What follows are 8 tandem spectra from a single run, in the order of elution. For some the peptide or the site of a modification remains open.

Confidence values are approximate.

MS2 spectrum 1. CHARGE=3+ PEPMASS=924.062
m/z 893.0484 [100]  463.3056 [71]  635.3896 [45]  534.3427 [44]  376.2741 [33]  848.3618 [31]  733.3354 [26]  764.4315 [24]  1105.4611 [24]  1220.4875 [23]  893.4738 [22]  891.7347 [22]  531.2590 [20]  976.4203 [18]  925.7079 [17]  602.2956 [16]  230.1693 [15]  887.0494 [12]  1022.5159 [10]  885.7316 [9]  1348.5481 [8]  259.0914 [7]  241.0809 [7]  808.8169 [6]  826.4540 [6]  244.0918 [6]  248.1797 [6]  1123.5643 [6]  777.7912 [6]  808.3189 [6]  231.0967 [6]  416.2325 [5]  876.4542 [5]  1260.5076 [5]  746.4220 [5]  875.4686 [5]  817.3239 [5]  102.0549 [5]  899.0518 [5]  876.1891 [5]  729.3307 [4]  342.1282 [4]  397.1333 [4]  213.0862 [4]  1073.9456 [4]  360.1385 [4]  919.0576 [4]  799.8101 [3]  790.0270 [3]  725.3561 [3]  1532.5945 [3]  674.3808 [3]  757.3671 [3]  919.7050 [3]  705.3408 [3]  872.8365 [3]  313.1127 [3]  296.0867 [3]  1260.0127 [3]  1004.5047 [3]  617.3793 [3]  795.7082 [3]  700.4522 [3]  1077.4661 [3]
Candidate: (+229.16)-GEDAM(+15.99)DQEDQS(+79.97)DTEEETASK(+229.16) picked at isotope +1
Posterior probability: 85%
Close rivals: something unlisted (prob. 15%)
Theoretical neutral mass: 2768.1261 Da | Cleavages seen: 11 of 19
Peak assignments: 376.27 (y1), 463.31 (y2), 534.34 (y3), 635.39 (y4), 764.43 (y5), 893.47 (y6), 1022.52 (y7), 1123.56 (y8), 416.23 (b2), 531.26 (b3), 602.30 (b4), 617.38 (y4-H2O), 746.42 (y5-H2O), 875.47 (y6-H2O), 876.45 (y6-NH3), 1004.50 (y7-H2O), 213.09 (int(TE-H2O)), 231.10 (int(TE)), 241.08 (int(EE-H2O)), 244.09 (int(DQ)), 259.09 (int(EE)), 342.13 (int(TEE-H2O)), 360.14 (int(TEE)), 102.05 (E immonium), 230.17 (tag ion)

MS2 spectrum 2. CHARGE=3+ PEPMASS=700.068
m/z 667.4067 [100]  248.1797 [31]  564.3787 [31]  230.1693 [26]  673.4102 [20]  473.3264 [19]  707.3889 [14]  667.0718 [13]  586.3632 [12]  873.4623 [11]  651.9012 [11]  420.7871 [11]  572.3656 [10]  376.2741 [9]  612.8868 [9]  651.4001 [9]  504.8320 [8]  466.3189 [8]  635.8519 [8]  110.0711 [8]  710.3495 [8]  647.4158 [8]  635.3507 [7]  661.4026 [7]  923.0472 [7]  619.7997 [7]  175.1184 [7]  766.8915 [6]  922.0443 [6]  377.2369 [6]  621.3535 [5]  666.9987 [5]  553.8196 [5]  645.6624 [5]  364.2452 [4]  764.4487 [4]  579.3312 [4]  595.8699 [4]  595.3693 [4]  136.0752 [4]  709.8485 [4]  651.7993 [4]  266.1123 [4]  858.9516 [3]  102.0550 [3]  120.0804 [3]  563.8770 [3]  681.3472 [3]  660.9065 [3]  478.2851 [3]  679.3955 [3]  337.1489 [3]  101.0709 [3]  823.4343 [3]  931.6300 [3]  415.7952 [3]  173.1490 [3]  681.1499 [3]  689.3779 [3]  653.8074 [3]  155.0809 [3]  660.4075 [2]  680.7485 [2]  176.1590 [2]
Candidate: (+229.16)-FTTQPS(+79.97)PVTK(+229.16)PK(+229.16)
Posterior probability: 99%
Theoretical neutral mass: 2097.1844 Da | Cleavages seen: 9 of 11
Peak assignments: 376.27 (y1), 473.33 (y2), 415.80 (y3 2+), 931.63 (y4), 466.32 (y4 2+), 564.38 (y6 2+), 377.24 (b1), 478.29 (b2), 579.33 (b3), 707.39 (b4), 647.42 (y8-H3PO4 2+), 689.38 (b4-H2O), 873.46 (b6-H3PO4), 764.45 (b10-H3PO4 2+), 679.40 (a4), 667.41 (parent-H3PO4 3+), 101.07 (Q immonium), 120.08 (F immonium), 230.17 (tag ion)

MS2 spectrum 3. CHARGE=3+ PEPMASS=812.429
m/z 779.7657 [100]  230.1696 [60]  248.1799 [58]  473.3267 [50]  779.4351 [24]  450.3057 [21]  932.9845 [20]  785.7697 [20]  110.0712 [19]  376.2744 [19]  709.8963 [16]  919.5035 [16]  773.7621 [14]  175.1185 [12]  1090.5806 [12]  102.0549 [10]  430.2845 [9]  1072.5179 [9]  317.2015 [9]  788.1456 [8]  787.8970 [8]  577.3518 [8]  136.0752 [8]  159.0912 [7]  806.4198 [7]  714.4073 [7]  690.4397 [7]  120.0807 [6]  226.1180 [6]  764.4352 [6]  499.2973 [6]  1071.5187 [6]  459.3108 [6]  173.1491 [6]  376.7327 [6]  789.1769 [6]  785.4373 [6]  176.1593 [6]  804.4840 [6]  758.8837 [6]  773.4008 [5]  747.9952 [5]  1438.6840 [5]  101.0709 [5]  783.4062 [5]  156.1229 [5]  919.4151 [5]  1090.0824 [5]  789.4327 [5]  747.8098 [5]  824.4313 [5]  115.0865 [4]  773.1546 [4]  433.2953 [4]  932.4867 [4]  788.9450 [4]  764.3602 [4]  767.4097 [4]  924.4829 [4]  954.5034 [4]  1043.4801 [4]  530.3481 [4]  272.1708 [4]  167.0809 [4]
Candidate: (+229.16)-SIFLNN(+0.98)TESSDK(+229.16)S(+79.97)PK(+229.16)
Posterior probability: 90%
Theoretical neutral mass: 2434.2601 Da | Cleavages seen: 9 of 14
Peak assignments: 376.27 (y1), 473.33 (y2), 499.30 (y4 2+), 758.88 (y9 2+), 317.20 (b1), 430.28 (b2), 577.35 (b3), 690.44 (b4), 804.48 (b5), 919.50 (b6), 1438.68 (b11), 450.31 (y4-H3PO4 2+), 709.90 (y9-H3PO4 2+), 767.41 (y10-H3PO4 2+), 824.43 (y11-H3PO4 2+), 954.50 (y13-H3PO4 2+), 932.98 (b13-H3PO4 2+), 779.77 (parent-H3PO4 3+), 806.42 (parent-H2O 3+), 102.05 (E immonium), 120.08 (F immonium), 230.17 (tag ion)

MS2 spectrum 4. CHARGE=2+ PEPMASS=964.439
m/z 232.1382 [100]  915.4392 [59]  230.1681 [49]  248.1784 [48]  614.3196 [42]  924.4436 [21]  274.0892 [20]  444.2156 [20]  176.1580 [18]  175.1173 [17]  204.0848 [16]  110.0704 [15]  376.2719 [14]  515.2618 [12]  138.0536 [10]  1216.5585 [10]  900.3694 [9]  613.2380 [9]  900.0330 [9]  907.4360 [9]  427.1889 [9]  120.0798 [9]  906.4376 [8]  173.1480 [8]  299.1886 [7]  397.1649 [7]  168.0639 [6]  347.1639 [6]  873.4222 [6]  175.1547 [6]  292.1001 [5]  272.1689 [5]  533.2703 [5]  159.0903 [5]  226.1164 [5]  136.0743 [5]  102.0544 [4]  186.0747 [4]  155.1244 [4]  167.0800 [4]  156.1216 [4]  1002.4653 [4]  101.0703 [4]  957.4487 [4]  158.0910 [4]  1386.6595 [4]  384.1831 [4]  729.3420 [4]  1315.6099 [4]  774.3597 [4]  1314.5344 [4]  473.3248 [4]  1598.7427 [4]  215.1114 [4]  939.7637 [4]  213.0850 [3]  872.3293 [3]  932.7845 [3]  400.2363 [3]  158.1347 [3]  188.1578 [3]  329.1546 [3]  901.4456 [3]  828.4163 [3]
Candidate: (+229.16)-S(+79.97)TDQMVEVDGLPN(+0.98)GR
Posterior probability: 90%
Theoretical neutral mass: 1926.8597 Da | Cleavages seen: 11 of 14
Peak assignments: 175.12 (y1), 232.14 (y2), 347.16 (y3), 444.22 (y4), 614.32 (y6), 729.34 (y7), 828.42 (y8), 957.45 (y9), 1315.61 (y12), 397.16 (b1), 613.24 (b3), 872.33 (b5), 1314.53 (b9), 158.09 (y1-NH3), 215.11 (y2-NH3), 329.15 (y3-H2O), 427.19 (y4-NH3), 400.24 (b2-H3PO4), 515.26 (b3-H3PO4), 774.36 (b5-H3PO4), 873.42 (b6-H3PO4), 1002.47 (b7-H3PO4), 1216.56 (b9-H3PO4), 1386.66 (b11-H3PO4), 1598.74 (b13-H3PO4), 915.44 (parent-H3PO4 2+), 213.09 (int(PN(+0.98))), 101.07 (Q immonium), 102.05 (E immonium), 230.17 (tag ion)

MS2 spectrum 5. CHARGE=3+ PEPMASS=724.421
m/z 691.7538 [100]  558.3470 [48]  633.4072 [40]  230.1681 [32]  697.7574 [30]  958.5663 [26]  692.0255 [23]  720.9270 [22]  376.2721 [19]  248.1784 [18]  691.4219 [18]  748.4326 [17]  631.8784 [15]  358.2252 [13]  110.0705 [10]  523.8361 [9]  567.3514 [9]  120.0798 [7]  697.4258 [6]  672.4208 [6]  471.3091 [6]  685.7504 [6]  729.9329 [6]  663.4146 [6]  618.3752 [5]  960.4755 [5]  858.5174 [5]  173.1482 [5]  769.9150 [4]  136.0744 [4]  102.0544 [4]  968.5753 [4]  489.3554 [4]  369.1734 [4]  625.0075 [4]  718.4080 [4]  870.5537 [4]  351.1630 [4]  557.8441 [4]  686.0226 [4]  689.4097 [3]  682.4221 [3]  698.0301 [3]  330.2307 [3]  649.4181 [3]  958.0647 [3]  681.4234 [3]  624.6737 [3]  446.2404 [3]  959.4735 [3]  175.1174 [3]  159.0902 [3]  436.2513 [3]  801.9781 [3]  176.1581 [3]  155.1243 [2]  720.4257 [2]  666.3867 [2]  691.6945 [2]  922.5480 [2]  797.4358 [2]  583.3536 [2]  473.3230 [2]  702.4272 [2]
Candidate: (+229.16)-QLFAK(+229.16)S(+79.97)PLN(+0.98)GSIK(+229.16)
Posterior probability: 90%
Theoretical neutral mass: 2170.2371 Da | Cleavages seen: 10 of 12
Peak assignments: 376.27 (y1), 489.36 (y2), 633.41 (y4), 748.43 (y5), 958.57 (y7), 358.23 (b1), 471.31 (b2), 618.38 (b3), 689.41 (b4), 523.84 (b5 2+), 769.92 (b9 2+), 801.98 (y11-H3PO4 2+), 858.52 (y12-H3PO4 2+), 558.35 (b6-H3PO4 2+), 663.41 (b8-H3PO4 2+), 720.93 (b9-H3PO4 2+), 330.23 (a1), 691.75 (parent-H3PO4 3+), 718.41 (parent-H2O 3+), 120.08 (F immonium), 230.17 (tag ion)

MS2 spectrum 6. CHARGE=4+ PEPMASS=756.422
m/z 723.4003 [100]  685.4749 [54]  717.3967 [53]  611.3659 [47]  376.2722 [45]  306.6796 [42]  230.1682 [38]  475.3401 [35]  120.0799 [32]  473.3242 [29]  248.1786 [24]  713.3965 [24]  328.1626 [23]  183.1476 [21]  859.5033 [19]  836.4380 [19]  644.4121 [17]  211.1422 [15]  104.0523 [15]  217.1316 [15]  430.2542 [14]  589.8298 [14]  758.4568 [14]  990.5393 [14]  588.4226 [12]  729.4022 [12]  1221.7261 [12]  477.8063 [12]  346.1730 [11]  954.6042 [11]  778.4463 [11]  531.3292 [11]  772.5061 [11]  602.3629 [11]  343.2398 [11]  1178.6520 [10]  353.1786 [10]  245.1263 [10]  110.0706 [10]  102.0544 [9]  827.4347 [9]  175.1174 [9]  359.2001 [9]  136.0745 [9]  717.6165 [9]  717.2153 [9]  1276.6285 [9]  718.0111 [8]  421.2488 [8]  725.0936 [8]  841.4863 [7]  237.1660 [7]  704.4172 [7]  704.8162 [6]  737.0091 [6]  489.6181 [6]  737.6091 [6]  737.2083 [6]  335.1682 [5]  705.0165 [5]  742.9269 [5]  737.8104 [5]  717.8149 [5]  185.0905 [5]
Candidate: (+229.16)-K(+229.16)QPAAPST(+79.97)PPSAPFTFSSPIVK(+229.16)
Posterior probability: 50%
Close rivals: (+229.16)-K(+229.16)QPAAPS(+79.97)TPPSAPFTFSSPIVK(+229.16) (prob. 35%)
The doubt is over which residue is modified.
Peak assignments (best match): 376.27 (y1), 475.34 (y2), 588.42 (y3), 685.47 (y4), 343.24 (y4 2+), 772.51 (y5), 954.60 (b5), 477.81 (b5 2+), 836.44 (b12 2+), 1221.73 (b8-H3PO4), 611.37 (b8-H3PO4 2+), 827.43 (b12-H2O 2+), 328.16 (int(PFT-H2O)), 346.17 (int(PFT)), 353.18 (int(PPSA)), 120.08 (F immonium), 230.17 (tag ion)

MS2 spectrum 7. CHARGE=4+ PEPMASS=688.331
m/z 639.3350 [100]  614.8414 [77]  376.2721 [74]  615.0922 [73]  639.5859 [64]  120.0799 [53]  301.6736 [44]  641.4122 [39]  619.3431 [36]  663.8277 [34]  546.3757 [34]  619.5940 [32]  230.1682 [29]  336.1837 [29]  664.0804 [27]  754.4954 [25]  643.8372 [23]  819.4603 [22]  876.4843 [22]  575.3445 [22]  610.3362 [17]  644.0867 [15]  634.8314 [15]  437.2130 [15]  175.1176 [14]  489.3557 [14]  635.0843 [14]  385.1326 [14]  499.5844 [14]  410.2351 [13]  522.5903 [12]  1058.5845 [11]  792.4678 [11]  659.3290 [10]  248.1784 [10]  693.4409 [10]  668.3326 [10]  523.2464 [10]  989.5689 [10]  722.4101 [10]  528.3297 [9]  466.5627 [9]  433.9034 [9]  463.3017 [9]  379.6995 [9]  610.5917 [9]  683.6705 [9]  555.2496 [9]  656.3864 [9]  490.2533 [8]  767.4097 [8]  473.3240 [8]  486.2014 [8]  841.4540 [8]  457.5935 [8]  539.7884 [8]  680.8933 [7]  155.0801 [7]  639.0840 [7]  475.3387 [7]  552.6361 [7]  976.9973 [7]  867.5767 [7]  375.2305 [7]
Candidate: (+229.16)-RTDS(+79.97)SDS(+79.97)K(+229.16)VS(+79.97)LGPFSLLSR
Posterior probability: 95%
Theoretical neutral mass: 2749.2896 Da | Cleavages seen: 9 of 18
Peak assignments: 175.12 (y1), 375.23 (y3), 575.34 (y5), 722.41 (y6), 819.46 (y7), 410.24 (y7 2+), 876.48 (y8), 989.57 (y9), 301.67 (b3 2+), 486.20 (b6 2+), 1058.58 (y10-H3PO4), 841.45 (y13-H3PO4 2+), 336.18 (b4-H3PO4 2+), 379.70 (b5-H3PO4 2+), 437.21 (b6-H3PO4 2+), 663.83 (parent-H3PO4 4+), 120.08 (F immonium), 230.17 (tag ion), 664.08 (parent-H3PO4 4+ iso1)

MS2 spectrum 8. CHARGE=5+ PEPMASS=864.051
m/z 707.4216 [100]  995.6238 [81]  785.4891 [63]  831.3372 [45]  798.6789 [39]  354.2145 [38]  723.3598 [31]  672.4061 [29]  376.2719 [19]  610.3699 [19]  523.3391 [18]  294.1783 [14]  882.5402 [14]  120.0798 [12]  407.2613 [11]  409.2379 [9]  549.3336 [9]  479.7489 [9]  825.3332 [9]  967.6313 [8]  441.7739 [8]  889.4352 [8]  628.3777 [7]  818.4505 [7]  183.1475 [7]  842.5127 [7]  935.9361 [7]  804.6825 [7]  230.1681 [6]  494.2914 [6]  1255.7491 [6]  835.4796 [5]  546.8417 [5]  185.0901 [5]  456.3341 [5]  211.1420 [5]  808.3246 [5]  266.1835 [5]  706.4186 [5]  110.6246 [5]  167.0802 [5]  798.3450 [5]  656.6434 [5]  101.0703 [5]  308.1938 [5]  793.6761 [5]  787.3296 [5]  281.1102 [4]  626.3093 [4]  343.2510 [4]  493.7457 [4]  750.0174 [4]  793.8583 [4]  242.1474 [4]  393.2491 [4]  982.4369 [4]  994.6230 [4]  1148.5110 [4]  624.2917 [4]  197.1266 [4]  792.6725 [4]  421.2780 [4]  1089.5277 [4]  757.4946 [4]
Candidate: (+229.16)-LLSELPLPPVLSGGDPS(+79.97)PPQS(+79.97)PARVS(+79.97)PPLLQPSFK(+229.16)
Posterior probability: 50%
Close rivals: (+229.16)-LLSELPLPPVLS(+79.97)GGDPSPPQS(+79.97)PARVS(+79.97)PPLLQPSFK(+229.16) (prob. 15%); (+229.16)-LLSELPLPPVLS(+79.97)GGDPS(+79.97)PPQSPARVS(+79.97)PPLLQPSFK(+229.16) (prob. 15%); (+229.16)-LLSELPLPPVLS(+79.97)GGDPS(+79.97)PPQS(+79.97)PARVSPPLLQPSFK(+229.16) (prob. 10%); something unlisted (prob. 10%)
The doubt is over which residue is modified.
Peak assignments (best match): 376.27 (y1), 523.34 (y2), 610.37 (y3), 707.42 (y4), 354.21 (y4 2+), 835.48 (y5), 1255.75 (y9), 628.38 (y9 2+), 343.25 (b1), 456.33 (b2), 672.41 (b4), 785.49 (b5), 882.54 (b6), 995.62 (b7), 818.45 (y5-NH3), 409.24 (y5-H2O 2+), 757.49 (a5), 967.63 (a7), 167.08 (int(PS-H2O)), 183.15 (int(LP-CO)), 185.09 (int(PS)), 197.13 (int(PV)), 211.14 (int(LP)), 242.15 (int(LQ)), 294.18 (int(PPV)), 308.19 (int(PLP)), 407.26 (int(LPPV)), 421.28 (int(LPLP)), 494.29 (int(PPVLS)), 549.33 (int(PPLLQ)), 101.07 (Q immonium), 120.08 (F immonium), 230.17 (tag ion)

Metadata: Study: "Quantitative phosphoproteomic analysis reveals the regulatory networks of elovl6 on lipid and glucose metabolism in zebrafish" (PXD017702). Sample: Danio rerio. Sample conditions: material: liver; extract: IMAC phosphopeptide enrichment; tmt mix: wild type and elovl6 knockout livers. The digestion used trypsin. MS/MS on Q Exactive Plus, fragmentation by HCD.